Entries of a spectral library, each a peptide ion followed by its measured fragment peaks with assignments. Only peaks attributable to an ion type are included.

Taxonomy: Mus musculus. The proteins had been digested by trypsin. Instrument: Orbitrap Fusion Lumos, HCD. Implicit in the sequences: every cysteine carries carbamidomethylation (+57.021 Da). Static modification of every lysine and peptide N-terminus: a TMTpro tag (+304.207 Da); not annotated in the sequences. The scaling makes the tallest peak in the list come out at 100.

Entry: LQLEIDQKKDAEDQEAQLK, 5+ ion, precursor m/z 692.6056
```
101.071:8.4 = imm(Q)
102.055:7.7 = imm(E)
200.103:6.5 = int(AQ)
244.092:6.4 = int(DQ)
305.215:20.5 = whole tag
418.299:18.8 = b1
451.321:100.0 = y1
546.358:31.7 = b2
564.405:52.1 = y2
659.443:17.2 = b3
670.428:6.0 = b9(3+)
670.758:8.9 = b9(3+) isotope
675.438:97.4 = y3-17
708.768:17.3 = b10(3+)
732.448:6.5 = b11(3+)
763.502:5.4 = y4
775.462:11.9 = b12(3+)
788.485:23.8 = b4
813.802:16.8 = b13(3+)
856.490:6.3 = b14(3+)
899.508:13.7 = b15(3+)
923.184:6.9 = b16(3+)
965.863:6.3 = b17(3+)
1016.597:7.4 = b6
```
Confidence: 0.99

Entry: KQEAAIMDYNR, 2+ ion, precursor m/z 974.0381
```
175.119:31.4 = y1
272.135:13.1 = y2-17
305.215:11.2 = whole tag
452.225:100.0 = y3
567.257:11.6 = y4
737.518:17.6 = b1
748.429:12.3 = b8(2+)
748.932:14.6 = b8(2+) isotope
953.454:32.5 = y8
1136.684:10.7 = b5
```
Confidence: 0.99

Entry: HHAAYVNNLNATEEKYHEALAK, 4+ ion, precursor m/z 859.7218
```
110.071:28.1 = imm(H)
136.076:8.2 = imm(Y)
209.103:6.8 = int(HA)
229.094:5.1 = int(NN)
280.141:4.3 = int(HAA)
290.170:49.5 = b2(2+)
305.215:17.4 = whole tag
325.689:80.6 = b3(2+)
361.207:100.0 = b4(2+)
414.279:16.0 = a1
442.241:3.8 = b9(3+)
442.274:64.3 = b1
442.739:67.7 = b5(2+)
443.205:3.8 = int(HAAY)
451.320:34.4 = y1
478.277:11.0 = y6-17(2+)
492.273:13.7 = b6(2+)
522.358:34.6 = y2
549.295:30.8 = b7(2+)
551.336:9.7 = a2
579.333:25.7 = b2
597.802:9.3 = b8-17(2+)
606.317:40.5 = b8(2+)
635.442:19.0 = y3
650.371:24.3 = b3
662.857:11.8 = b9(2+)
706.480:27.3 = y4
711.368:4.0 = b10-17(2+)
721.408:25.1 = b4
755.397:6.3 = b11(2+)
784.477:4.3 = y8(2+)
835.524:21.4 = y5
848.991:4.1 = y9(2+)
856.475:5.8 = a5
884.470:21.5 = b5
964.043:7.4 = y11(2+)
972.582:17.7 = y6
983.541:10.4 = b6
999.562:8.1 = y12(2+)
1048.071:4.1 = y13-17(2+)
1056.593:8.3 = y13(2+)
1097.583:4.4 = b7
1135.637:5.8 = y7
1227.169:4.8 = y16(2+)
```
Confidence: 0.99